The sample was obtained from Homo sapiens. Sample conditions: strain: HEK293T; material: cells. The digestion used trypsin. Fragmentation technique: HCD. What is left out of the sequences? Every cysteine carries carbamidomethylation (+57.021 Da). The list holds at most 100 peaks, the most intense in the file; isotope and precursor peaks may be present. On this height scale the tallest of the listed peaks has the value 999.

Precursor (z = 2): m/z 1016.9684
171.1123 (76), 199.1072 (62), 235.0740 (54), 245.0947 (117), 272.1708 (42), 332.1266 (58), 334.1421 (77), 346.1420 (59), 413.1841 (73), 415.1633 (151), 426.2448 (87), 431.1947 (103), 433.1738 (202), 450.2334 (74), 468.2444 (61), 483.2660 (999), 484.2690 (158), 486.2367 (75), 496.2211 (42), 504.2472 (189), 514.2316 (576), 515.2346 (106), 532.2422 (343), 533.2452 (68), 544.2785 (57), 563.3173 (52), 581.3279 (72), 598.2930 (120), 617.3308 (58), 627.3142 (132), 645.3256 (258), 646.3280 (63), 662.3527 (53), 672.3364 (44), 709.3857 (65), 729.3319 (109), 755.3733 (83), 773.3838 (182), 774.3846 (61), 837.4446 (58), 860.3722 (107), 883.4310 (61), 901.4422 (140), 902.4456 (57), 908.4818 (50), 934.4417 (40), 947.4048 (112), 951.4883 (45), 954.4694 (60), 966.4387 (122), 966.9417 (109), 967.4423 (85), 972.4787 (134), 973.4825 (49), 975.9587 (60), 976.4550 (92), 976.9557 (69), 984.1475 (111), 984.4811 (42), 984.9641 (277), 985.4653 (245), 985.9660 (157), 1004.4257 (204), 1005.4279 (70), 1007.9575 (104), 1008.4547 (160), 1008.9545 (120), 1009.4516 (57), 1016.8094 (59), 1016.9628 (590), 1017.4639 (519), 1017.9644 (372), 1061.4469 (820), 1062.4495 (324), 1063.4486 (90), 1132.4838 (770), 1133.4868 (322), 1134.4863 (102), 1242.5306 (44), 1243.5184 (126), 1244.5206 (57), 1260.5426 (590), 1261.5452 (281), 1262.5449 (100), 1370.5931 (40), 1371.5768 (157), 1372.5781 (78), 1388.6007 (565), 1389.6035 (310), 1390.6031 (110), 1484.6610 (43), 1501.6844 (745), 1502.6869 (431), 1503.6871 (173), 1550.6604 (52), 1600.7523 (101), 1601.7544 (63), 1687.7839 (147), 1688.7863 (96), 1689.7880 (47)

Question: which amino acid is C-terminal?
R (arginine).

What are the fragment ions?
483.27: y5
1061.45: y11
1132.48: y12
1501.68: y15
1016.96: precursor++
1260.54: y13
514.23: b5-H2O
1388.60: y14
1017.46: precursor++ isotope
1502.69: y15 isotope
1017.96: precursor++ 2nd isotope
532.24: b5
1062.45: y11 isotope
1133.49: y12 isotope
1389.60: y14 isotope
1261.55: y13 isotope
984.96: precursor-CH4SO++
645.33: b6
985.47: precursor-CH4SO++ isotope
1004.43: y10
433.17: b4
504.25: a5
773.38: b7
1503.69: y15 2nd isotope
1008.45: precursor-NH3++
484.27: y5 isotope
1371.58: y14-NH3
985.97: precursor-CH4SO++ 2nd isotope
415.16: b4-H2O
1687.78: y17
901.44: b8
972.48: b9
627.31: b6-H2O
1243.52: y13-NH3
966.44: y19++
598.29: y6
1008.95: precursor-NH3++ isotope
245.09: int PM[+15.9949]
947.40: y9
1390.60: y14 2nd isotope
729.33: y7
966.94: y19++ isotope
860.37: y8
515.23: b5-H2O isotope
1007.96: precursor-H2O++
431.19: int PM[+15.9949]SV
1134.49: y12 2nd isotope
1600.75: y16
1262.54: y13 2nd isotope
1688.79: y17 isotope
1063.45: y11 2nd isotope
426.24: y4
967.44: y19++ 2nd isotope
755.37: b7-H2O
1372.58: y14-NH3 isotope
334.14: int M[+15.9949]SV
171.11: a2
581.33: b6-CH4SO
1005.43: y10 isotope
533.25: b5 isotope
709.39: b7-CH4SO
646.33: b6 isotope
1601.75: y16 isotope
199.11: b2
468.24: b5-CH4SO
774.38: b7 isotope
883.43: b8-H2O
954.47: b9-H2O
346.14: b3
617.33: a6
837.44: b8-CH4SO
332.13: int PM[+15.9949]S
544.28: int PM[+15.9949]SVL
902.45: b8 isotope
1009.45: precursor-NH3++ 2nd isotope
1244.52: y13-NH3 isotope
235.07: int M[+15.9949]S
1550.66: b15
908.48: b9-CH4SO
973.48: b9 isotope
1689.79: y17 2nd isotope
672.34: int PM[+15.9949]SVLQ
1242.53: y13-H2O
1484.66: y15-NH3
272.17: y2
1370.59: y14-H2O
934.44: y19-CH4SO++

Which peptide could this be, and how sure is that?
1. TPM[+15.9949]SVLQQAGGSMMDGPGPR	very high, 99%

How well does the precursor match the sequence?
The expected m/z is 1016.9661, making the error +2.3 ppm.

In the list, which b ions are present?
b2, b3, b4, b5, b6, b7, b8, b9 and b15.

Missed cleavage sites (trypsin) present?
Zero missed sites.